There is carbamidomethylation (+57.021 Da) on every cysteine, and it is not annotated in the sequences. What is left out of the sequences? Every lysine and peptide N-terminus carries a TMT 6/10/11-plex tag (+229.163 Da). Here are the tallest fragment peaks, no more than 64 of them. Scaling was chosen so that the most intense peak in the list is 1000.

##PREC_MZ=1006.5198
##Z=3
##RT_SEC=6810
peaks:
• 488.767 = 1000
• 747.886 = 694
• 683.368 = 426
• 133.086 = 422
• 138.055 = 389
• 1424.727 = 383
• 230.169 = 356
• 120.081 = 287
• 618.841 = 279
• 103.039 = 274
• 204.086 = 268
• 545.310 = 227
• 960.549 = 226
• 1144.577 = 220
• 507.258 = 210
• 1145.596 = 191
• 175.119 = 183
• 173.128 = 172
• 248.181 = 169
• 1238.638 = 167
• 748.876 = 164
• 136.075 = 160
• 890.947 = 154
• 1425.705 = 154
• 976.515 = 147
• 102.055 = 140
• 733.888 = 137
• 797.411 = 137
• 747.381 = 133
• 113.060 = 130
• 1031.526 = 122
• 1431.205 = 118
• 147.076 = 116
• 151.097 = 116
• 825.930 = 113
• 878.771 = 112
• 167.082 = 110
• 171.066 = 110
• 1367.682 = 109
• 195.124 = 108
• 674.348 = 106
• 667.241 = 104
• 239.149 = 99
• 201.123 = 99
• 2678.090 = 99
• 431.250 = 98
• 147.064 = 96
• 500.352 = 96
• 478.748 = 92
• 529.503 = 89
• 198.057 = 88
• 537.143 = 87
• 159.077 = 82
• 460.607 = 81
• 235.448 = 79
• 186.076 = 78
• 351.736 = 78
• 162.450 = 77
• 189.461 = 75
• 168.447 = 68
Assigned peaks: y1+ +R at 175.12, y4+ +LIV at 500.35, y8+ at 960.55, y10+ +YD at 1238.64, y11+ +E at 1367.68, y12+ +G at 1424.73, b3++ +KNC at 431.25, b4+ +D at 976.52, b4++ at 488.77, b5++ +L at 545.31, b6++ +F at 618.84, b7++ +E at 683.37, b8++ +E at 747.89, b9++ +V at 797.41, b10++ +G at 825.93, b7-H2O++ at 674.35, imm. E at 102.06, imm. F at 120.08, imm. Y at 136.08, intact tag at 230.17
Candidate: KNCDLFEEVGEYDFQNALIVR
Est. probability: 0.99
PTMs: only the fixed ones; Cleavages seen: 12 of 20; Protein: Albumin (ALB, P35747); Residues: 413-433; Measured neutral mass: 3016.538 Da

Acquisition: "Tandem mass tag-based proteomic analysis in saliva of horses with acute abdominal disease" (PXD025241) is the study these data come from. Species sampled: Equus caballus. The sample: material: saliva; mixed conditions: acute abdominal disease and healthy horses with pooled internal standard. Proteins were cut into peptides with trypsin. Data acquired on Q Exactive Plus.